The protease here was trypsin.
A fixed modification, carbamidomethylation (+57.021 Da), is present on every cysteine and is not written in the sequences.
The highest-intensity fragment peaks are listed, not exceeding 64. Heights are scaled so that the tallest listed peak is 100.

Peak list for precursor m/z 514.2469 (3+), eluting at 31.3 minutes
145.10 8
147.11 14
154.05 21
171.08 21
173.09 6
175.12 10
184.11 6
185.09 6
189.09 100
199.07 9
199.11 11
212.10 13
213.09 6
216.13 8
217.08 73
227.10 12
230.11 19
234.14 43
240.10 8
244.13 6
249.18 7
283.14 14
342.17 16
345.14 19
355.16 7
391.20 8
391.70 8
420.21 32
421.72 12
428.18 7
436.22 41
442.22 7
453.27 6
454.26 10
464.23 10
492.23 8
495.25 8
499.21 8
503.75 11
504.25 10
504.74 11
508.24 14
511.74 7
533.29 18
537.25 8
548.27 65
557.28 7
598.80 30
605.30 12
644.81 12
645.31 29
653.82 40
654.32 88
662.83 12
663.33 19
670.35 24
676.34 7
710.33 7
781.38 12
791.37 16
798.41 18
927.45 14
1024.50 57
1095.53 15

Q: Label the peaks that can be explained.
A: {"y1": 147.11, "y3-H2O++": 173.09, "a2": 189.09, "b2-H2O": 199.07, "int(PE-CO)": 199.11, "int(QT-H2O)": 212.10, "y2-H2O": 216.13, "b2": 217.08, "int(PE)": 227.10, "int(QT)": 230.11, "y2": 234.14, "b3": 345.14, "int(PEQ)": 355.16, "y4": 420.21, "b4-H2O": 428.18, "y12+++": 442.22, "y8++": 464.23, "b5-H2O": 499.21, "y9-H2O++": 503.75, "y9-NH3++": 504.25, "y9-NH3++ 13C": 504.74, "precursor-H2O+++": 508.24, "y5": 533.29, "y10++": 548.27, "y11++": 598.80, "int(PEQHI)": 605.30, "y12-H2O++": 653.82, "y12-NH3++": 654.32, "y12++": 662.83, "y12++ 13C": 663.33, "y6": 670.35, "y7-NH3": 781.38, "y7": 798.41, "y8": 927.45, "y9": 1024.50, "y10": 1095.53}

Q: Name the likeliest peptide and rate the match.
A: SEQTAPEQHIGESK 99%